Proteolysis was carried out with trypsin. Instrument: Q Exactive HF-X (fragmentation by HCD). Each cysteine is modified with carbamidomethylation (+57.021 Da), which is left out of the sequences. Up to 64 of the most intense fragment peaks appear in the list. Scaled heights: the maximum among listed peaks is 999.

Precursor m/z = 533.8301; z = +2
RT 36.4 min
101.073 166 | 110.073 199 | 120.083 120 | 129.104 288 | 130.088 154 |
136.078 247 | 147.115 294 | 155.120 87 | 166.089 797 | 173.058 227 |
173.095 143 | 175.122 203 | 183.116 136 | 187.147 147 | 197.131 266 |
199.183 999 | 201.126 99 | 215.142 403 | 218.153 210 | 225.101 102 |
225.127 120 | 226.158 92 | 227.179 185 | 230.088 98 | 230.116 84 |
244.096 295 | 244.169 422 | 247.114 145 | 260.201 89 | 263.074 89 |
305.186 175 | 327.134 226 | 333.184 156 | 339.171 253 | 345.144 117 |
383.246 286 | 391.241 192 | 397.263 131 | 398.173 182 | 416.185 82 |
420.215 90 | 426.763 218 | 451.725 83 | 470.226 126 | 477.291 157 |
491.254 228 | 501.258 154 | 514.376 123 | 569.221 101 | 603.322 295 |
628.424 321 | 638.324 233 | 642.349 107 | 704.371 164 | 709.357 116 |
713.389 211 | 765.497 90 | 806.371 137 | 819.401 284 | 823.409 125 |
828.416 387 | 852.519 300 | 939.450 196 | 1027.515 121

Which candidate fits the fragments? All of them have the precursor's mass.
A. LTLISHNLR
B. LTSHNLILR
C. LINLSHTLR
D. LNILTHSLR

B, that is, LTSHNLILR. How many b and y ions does each candidate match? 4 for A, 7 for B, 2 for C and 1 for D.

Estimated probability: 0.99
Assignments:
- 175.122: y1
- 514.376: y4
- 628.424: y5
- 383.246: y6++
- 852.519: y7
- 426.763: y7++
- 477.291: y8++
- 215.142: b2
- 197.131: b2-H2O
- 187.147: a2
- 110.073: imm(H)
Likely interfering peptide: VM[Oxidation]DTPDFPK, charge 2, m/z 533.26; its peaks: y1 147.115, y2 244.169, b2 247.114, y3 391.241, y5 603.322, y6 704.371, y7 819.401